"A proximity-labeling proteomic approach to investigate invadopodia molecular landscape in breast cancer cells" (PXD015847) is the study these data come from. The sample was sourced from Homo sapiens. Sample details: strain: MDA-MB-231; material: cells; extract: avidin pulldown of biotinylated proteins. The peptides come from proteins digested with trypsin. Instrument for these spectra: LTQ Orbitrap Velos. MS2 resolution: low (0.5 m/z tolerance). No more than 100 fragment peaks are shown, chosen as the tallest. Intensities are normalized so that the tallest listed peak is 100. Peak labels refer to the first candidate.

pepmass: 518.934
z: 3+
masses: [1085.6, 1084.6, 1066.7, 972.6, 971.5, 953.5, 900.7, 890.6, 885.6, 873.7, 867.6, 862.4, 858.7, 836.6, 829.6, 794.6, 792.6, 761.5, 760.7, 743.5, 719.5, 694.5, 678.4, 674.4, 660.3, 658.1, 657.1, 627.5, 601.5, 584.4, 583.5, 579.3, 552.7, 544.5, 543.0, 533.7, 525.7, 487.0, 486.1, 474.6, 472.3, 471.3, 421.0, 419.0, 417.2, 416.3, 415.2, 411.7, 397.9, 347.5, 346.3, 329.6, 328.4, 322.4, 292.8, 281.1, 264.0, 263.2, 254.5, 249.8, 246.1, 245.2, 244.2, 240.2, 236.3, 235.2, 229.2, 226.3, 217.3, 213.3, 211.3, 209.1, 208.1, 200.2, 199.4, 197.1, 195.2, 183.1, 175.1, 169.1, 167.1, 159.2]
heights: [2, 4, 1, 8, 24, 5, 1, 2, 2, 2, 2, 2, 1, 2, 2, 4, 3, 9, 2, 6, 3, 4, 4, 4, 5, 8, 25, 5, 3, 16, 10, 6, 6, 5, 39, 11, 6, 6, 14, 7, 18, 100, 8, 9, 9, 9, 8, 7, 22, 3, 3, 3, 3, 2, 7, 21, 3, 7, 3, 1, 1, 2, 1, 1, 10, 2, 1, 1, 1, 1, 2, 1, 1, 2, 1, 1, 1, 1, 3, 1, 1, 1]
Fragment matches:
- y1 +R, 175.1
- y4 +PAQ, 471.3
- y4²⁺, 236.3
- y5 +L, 584.4
- y5²⁺, 292.8
- y7 +PL, 794.6
- y7²⁺, 397.9
- y13²⁺, 678.4
- b4, 415.2
- b7 +GSD, 674.4
- b10 +SPL, 971.5
- b10²⁺, 486.1
- b11 +L, 1084.6
- b11²⁺, 543.0
- b9-H2O²⁺, 421.0
- b10-H2O, 953.5
- b10 M+1, 972.6
- b11 M+1, 1085.6
Best hit: [+57.0215]-AASQGSDSPLLPAQR (0.70)